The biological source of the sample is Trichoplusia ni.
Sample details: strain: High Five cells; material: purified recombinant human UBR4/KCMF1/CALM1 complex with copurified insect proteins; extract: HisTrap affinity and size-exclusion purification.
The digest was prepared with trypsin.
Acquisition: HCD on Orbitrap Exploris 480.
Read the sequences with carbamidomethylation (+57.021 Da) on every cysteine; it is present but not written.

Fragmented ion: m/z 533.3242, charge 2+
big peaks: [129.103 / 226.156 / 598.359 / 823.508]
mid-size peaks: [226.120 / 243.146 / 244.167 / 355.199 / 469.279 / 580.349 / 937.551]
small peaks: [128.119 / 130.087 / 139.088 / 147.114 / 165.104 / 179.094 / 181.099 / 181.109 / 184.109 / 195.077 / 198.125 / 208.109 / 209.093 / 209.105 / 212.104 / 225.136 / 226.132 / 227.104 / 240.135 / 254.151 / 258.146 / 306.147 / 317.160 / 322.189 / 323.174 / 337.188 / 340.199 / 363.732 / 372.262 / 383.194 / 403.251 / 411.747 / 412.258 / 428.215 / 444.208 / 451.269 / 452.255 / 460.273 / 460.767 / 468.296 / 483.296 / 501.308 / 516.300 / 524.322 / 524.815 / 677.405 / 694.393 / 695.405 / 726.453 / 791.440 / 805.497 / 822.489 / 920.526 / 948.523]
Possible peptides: {"KNPKPEKPK": 0.99}
Modified residues: none; Molecular formula: C48H84N14O13; Theoretical neutral mass: 1064.6342 Da; Protein match: Large ribosomal subunit protein eL6 (LOC113503104, A0A7E5WJ27); Position in protein: 58-66; Species: Trichoplusia ni; Observed mass: 1064.634 Da; Order taken from the database: none
Labelled peaks: 147.114 y1 +K; 244.167 y2 +P; 372.262 y3 +K; 501.308 y4 +E; 598.359 y5 +P; 726.453 y6 +K; 363.732 y6++; 823.508 y7 +P; 412.258 y7++; 937.551 y8 +N; 469.279 y8++; 243.146 b2 +KN; 340.199 b3 +P; 468.296 b4 +K; 694.393 b6 +PE; 822.489 b7 +K; 411.747 b7++; 460.273 b8++ +P; 129.103 y1-H2O; 130.087 y1-NH3; 226.156 y2-H2O; 483.296 y4-H2O; 580.349 y5-H2O; 805.497 y7-H2O; 403.251 y7-H2O++; 920.526 y8-NH3; 460.767 y8-NH3++; 225.136 b2-H2O; 226.120 b2-NH3; 322.189 b3-H2O; 323.174 b3-NH3; 451.269 b4-NH3; 524.322 prec-H2O++; 524.815 prec-NH3++; 184.109 internal-NP-CO; 209.093 internal-PE-H2O; 212.104 internal-NP; 227.104 internal-PE; 240.135 internal-EK-H2O; 258.146 internal-EK; 337.188 internal-KPE-H2O; 355.199 internal-KPE; 452.255 internal-PKPE; 677.405 internal-PKPEKP